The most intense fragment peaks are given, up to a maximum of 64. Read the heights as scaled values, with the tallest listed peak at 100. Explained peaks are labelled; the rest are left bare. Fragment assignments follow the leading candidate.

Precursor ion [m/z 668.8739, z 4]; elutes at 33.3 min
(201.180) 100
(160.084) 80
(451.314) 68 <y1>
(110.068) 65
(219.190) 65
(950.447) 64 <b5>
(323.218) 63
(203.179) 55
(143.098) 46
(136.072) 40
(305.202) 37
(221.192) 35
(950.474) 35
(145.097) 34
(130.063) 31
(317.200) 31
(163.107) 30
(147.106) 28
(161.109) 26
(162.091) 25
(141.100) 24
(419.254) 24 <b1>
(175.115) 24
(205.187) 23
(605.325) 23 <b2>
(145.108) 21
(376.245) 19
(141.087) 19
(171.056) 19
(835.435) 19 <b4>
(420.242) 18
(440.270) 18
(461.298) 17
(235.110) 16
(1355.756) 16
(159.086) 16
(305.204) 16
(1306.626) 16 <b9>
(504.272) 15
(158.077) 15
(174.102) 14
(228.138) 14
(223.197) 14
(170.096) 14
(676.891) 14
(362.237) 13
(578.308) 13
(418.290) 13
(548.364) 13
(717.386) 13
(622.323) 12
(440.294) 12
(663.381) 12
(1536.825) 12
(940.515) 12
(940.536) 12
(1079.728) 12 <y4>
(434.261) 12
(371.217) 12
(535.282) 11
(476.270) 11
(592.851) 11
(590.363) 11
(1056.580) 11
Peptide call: [iTRAQ8plex]-NWTEDIEGGISSPVK[iTRAQ8plex]K[iTRAQ8plex]
P(correct): 90%
Mods: an iTRAQ 8-plex tag on the N-terminus, an iTRAQ 8-plex tag on K15 and an iTRAQ 8-plex tag on K16
Molecular formula: C98[13C]21H194N29[15N]3O36
Calculated mass: 2671.4949 Da
Intensity explained: 14%

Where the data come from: Sample organism: Mus musculus. Sample conditions: material: cultured fibroblast cells; time: 24 h treatment; medium: DMEM with 10% fetal bovine serum; mixed in run: normal NIH-3T3 and Ras-transformed NIH-3T3 cells treated with vehicle (DMSO), geldanamycin, PU-H71 or pochoxime A. Proteolytic enzyme: trypsin. Acquisition instrument: TripleTOF 5600.